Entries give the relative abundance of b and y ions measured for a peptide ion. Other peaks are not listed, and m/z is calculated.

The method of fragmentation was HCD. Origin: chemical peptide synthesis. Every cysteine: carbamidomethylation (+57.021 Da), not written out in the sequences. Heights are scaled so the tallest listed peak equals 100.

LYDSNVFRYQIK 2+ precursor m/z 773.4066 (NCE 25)
• 147.113 42 y1
• 260.197 39 y2
• 392.182 12 b3
• 551.319 10 y4
• 577.819 100 y9²⁺
• 635.333 46 y10²⁺
• 643.812 38 b10²⁺
• 716.865 32 y11²⁺
• 854.488 45 y6
• 953.557 9 y7
• 995.495 11 b8
• 1158.558 13 b9
• 1269.659 46 y10
• 1286.616 71 b10
• 1399.700 51 b11

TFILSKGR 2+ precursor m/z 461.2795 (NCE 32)
• 175.119 6 y1
• 232.140 4 y2
• 249.123 70 b2
• 280.679 7 y5²⁺
• 337.221 22 y6²⁺
• 360.235 7 y3
• 362.207 11 b3
• 410.756 10 y7²⁺
• 447.267 59 y4
• 560.352 100 y5
• 673.436 89 y6
• 820.504 3 y7

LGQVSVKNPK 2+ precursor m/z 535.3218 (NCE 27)
• 147.113 4 y1
• 171.113 9 b2
• 244.166 26 y2
• 299.171 69 b3
• 358.208 19 y3
• 386.240 6 y7²⁺
• 398.240 15 b4
• 450.269 33 y8²⁺
• 478.780 85 y9²⁺
• 485.272 4 b5
• 486.303 18 y4
• 584.340 4 b6
• 585.372 17 y5
• 672.404 100 y6
• 712.435 2 b7
• 771.472 54 y7
• 826.478 14 b8
• 899.531 5 y8
• 956.552 10 y9

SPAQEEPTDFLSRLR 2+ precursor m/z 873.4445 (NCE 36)
• 175.119 69 y1
• 185.092 63 b2
• 256.129 68 b3
• 288.203 24 y2
• 384.188 44 b4
• 504.285 7 y8²⁺
• 513.230 33 b5
• 552.812 73 y9²⁺
• 617.333 51 y10²⁺
• 642.273 35 b6
• 745.884 8 y12²⁺
• 781.402 30 y13²⁺
• 791.489 100 y6
• 829.928 25 y14²⁺
• 955.400 7 b9
• 1104.616 47 y9

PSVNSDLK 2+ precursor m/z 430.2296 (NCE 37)
• 147.113 100 y1
• 185.092 79 b2
• 260.197 85 y2
• 284.160 12 b3
• 375.224 29 y3
• 398.203 11 b4
• 462.256 49 y4
• 576.299 51 y5
• 600.262 25 b6
• 675.367 31 y6
• 762.399 73 y7

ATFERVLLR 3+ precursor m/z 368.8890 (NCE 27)
• 173.092 6 b2
• 175.119 7 y1
• 288.203 3 y2
• 328.732 6 y5²⁺
• 393.253 15 y6²⁺
• 401.287 3 y3
• 466.787 100 y7²⁺
• 500.355 3 y4
• 517.311 53 y8²⁺

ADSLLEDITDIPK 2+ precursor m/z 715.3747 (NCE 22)
• 147.113 11 y1
• 187.071 15 b2
• 244.166 90 y2
• 274.103 23 b3
• 357.250 16 y3
• 387.187 31 b4
• 472.277 19 y4
• 500.271 35 b5
• 573.324 15 y5
• 629.314 10 b6
• 744.341 9 b7
• 801.435 43 y7
• 857.425 14 b8
• 930.478 95 y8
• 958.473 9 b9
• 1043.562 100 y9
• 1073.500 29 b10
• 1156.646 10 y10
• 1186.584 41 b11

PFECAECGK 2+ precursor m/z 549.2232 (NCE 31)
• 147.113 29 y1
• 204.134 19 y2
• 245.128 50 b2
• 364.165 35 y3
• 374.171 22 b3
• 493.208 12 y4
• 500.697 5 y8²⁺
• 534.202 8 b4
• 564.245 21 y5
• 724.275 53 y6
• 734.281 4 b6
• 853.318 100 y7
• 1000.386 76 y8

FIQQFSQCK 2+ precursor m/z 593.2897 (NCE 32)
• 147.113 24 y1
• 261.160 41 b2
• 307.143 73 y2
• 335.155 7 y5²⁺
• 389.218 19 b3
• 399.184 2 y6²⁺
• 435.202 15 y3
• 463.213 6 y7²⁺
• 517.277 6 b4
• 519.755 3 y8²⁺
• 522.234 77 y4
• 664.345 2 b5
• 669.302 100 y5
• 797.361 43 y6
• 925.420 74 y7
• 1038.504 12 y8

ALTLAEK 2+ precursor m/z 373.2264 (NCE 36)
• 147.113 86 y1
• 185.128 50 b2
• 276.155 54 y2
• 286.176 45 b3
• 347.193 100 y3
• 460.277 29 y4
• 561.324 42 y5
• 674.408 4 y6

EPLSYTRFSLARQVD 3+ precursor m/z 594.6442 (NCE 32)
• 134.045 4 y1
• 227.103 2 b2
• 233.113 2 y2
• 517.273 3 y4
• 546.301 6 y9²⁺
• 588.310 12 y5
• 596.825 38 y10²⁺
• 678.357 49 y11²⁺
• 701.394 7 y6
• 721.873 100 y12²⁺
• 778.415 45 y13²⁺
• 788.426 5 y7
• 826.941 2 y14²⁺
• 847.431 3 b7
• 935.495 4 y8